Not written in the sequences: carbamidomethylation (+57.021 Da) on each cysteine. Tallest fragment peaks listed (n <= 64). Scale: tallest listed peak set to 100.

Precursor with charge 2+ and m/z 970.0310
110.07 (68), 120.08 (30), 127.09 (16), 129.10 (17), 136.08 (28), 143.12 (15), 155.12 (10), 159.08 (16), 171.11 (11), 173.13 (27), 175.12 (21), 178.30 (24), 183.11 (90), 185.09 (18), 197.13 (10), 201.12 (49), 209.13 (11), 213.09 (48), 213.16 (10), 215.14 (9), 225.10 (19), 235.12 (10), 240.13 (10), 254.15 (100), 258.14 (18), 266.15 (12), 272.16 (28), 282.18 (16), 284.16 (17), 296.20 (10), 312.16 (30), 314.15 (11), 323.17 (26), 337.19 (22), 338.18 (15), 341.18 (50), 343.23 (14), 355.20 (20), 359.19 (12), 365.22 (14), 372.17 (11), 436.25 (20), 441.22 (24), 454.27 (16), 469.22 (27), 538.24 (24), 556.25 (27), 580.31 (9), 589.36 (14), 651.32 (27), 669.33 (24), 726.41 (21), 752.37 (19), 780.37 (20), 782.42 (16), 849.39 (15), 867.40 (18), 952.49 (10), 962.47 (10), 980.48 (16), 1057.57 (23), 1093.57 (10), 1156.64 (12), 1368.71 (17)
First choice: LSAVTVPDVPSFHSLIEK
Estimated confidence: fairly confident
Formula: C89H143N21O27
Precursor error: +0.6 ppm
Matched intensity: 50%
Bond coverage: 7 of 17
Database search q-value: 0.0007
Protein: Hemocyanin subunit 1 (A0A0U1ZVT9)
Location: 548-565
Observed mass: 1938.047 Da
Matched peaks:
| m/z | ion |
|---|---|
| 110.07 | imm H |
| 120.08 | imm F |
| 129.10 | y1-H2O |
| 173.13 | a2 |
| 183.11 | b2-H2O |
| 201.12 | b2 |
| 254.15 | b3-H2O |
| 258.14 | y2-H2O |
| 266.15 | int VPS-H2O |
| 272.16 | b3 |
| 284.16 | int VPS |
| 312.16 | int VPD |
| 338.18 | int HSL |
| 359.19 | int SAVT |
| 372.17 | int SFH |
| 454.27 | b5-H2O |
| 469.22 | int PSFH |
| 556.25 | int PSFHS |
| 589.36 | y5 |
| 669.33 | int PSFHSL |
| 726.41 | y6 |
| 1057.57 | y9 |
| 1156.64 | y10 |
| 1368.71 | y12 |

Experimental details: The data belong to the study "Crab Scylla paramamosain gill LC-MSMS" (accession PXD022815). The biological source of the sample is Scylla paramamosain. The enzyme used for digestion was trypsin. Note that the data were acquired on Orbitrap Fusion Lumos with HCD fragmentation.